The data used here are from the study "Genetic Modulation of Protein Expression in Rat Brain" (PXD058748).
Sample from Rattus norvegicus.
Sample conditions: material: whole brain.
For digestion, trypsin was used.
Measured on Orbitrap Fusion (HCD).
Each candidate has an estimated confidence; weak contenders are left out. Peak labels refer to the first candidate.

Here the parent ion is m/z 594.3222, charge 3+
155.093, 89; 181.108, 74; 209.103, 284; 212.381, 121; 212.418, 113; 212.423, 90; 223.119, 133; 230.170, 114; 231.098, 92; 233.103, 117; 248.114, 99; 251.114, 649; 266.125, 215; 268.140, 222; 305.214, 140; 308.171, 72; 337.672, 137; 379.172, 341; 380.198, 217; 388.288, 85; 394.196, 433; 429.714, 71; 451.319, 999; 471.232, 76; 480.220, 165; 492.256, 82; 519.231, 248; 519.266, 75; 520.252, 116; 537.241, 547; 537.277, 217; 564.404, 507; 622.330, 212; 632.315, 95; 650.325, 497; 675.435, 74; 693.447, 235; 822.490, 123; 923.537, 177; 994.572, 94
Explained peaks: y(1) 451.319, y(2) 564.404, y(3) 693.447, y(4) 822.490, y(5) 923.537, y(6) 994.572, b(2) 251.114, b(3) 379.172, b(4) 480.220, b(5) 537.241, b(6) 650.325, b(7)++ 394.196, b(8)++ 429.714, y(3)-H2O 675.435, b(2)-H2O 233.103, b(5)-H2O 519.231, b(6)-H2O 632.315, b(9)-H2O++ 471.232, a(2) 223.119, a(6) 622.330, int(HA-CO) 181.108, int(HA) 209.103, int(TE) 231.098, int(HQ) 266.125, int(GIH) 308.171, cleaved tag 305.214
Best match: [+42.0106]-AHQTGIHATEELK[+304.2071] (99%)
Theoretical neutral mass: 1779.9440 Da | Precursor mass error: +0.4 ppm | Intensity explained: 79% | Backbone bonds with an ion: 11 of 12 | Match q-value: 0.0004 | Protein's organism: Rattus norvegicus | Observed mass: 1779.945 Da